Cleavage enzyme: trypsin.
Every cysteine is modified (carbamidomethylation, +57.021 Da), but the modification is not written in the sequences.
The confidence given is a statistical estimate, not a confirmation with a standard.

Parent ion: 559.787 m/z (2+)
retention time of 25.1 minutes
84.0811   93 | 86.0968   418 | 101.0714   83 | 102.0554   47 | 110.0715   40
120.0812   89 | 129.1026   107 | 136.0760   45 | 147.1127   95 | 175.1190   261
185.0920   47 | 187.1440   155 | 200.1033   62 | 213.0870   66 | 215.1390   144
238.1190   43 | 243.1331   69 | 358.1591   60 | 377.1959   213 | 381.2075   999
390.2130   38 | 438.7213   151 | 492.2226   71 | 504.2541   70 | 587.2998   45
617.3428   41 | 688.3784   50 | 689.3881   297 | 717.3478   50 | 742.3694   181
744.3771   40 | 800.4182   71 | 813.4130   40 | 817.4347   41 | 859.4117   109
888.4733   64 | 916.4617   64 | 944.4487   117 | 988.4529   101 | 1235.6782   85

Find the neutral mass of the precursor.
By the relation M = (m/z − 1.00728) × 2, M is 1117.559 Da.

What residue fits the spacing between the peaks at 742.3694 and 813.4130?
The gap equals 71.0436 and corresponds to alanine (A), which has a residue mass of 71.0371.

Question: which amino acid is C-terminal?
The residue is arginine (R).

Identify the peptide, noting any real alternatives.
1) IEDIRDAMR (confidence 99%)

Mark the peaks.
Imm-L/I at 86.10, Imm-E at 102.06, y1 at 175.12, a2 at 215.14, b2 at 243.13, b3 at 358.16, y3 at 377.20, y6²⁺ at 381.21, y7²⁺ at 438.72, y4 at 492.22, b6 at 742.37, y6-NH3 at 744.38, b7 at 813.41, y7-NH3 at 859.41, b8 at 944.45, y8-NH3 at 988.45
Likely also present: ETAQAINGWK (2+), giving y1 at 147.11, y3 at 390.21, y4 at 504.25, y5 at 617.34, y6 at 688.38